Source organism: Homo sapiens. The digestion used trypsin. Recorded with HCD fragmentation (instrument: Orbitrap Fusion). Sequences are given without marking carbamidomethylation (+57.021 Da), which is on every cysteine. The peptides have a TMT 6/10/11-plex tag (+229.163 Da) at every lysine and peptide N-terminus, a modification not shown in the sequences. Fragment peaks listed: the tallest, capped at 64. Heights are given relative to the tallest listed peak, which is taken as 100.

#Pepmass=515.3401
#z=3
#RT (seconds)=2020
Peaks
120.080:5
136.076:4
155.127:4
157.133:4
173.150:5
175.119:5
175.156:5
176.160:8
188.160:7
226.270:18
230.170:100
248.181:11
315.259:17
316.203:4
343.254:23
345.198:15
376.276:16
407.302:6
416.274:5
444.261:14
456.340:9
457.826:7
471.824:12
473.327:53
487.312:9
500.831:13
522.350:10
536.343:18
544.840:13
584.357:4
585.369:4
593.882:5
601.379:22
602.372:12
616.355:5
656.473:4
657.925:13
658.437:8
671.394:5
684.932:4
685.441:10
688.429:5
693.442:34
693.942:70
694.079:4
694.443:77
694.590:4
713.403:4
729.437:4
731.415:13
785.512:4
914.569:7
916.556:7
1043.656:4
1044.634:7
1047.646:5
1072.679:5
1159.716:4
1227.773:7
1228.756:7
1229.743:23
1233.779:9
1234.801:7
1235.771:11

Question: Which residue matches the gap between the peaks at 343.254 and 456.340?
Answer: Gap: 113.086 | Match: leucine or isoleucine (L/I) | Residue mass: 113.084

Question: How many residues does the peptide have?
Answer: Number of residues: 7.

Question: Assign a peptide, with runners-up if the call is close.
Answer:
* ILKEEPK (99%)

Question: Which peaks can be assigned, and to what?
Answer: 230.17 is tag ion, 315.26 is a1, 343.25 is b1, 376.28 is y1, 407.30 is b3^2, 456.34 is b2, 471.82 is b4^2, 473.33 is y2, 536.34 is b5^2, 544.84 is y5^2, 584.36 is y3-18, 601.38 is y6^2, 602.37 is y3, 713.40 is y4-18, 729.44 is internal LKEE, 731.42 is y4

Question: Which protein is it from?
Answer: Ataxin-2-like protein (ATXN2L, Q8WWM7), residues 571 to 577.

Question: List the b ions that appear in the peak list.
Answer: b1, b2, b3, b4 and b5.

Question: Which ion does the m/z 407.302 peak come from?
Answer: m/z 407.302: b3^2, the first 3 residues (ILK), charge 2+.

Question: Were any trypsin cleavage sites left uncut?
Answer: The missed-cleavage count is 1, with no cut after K3.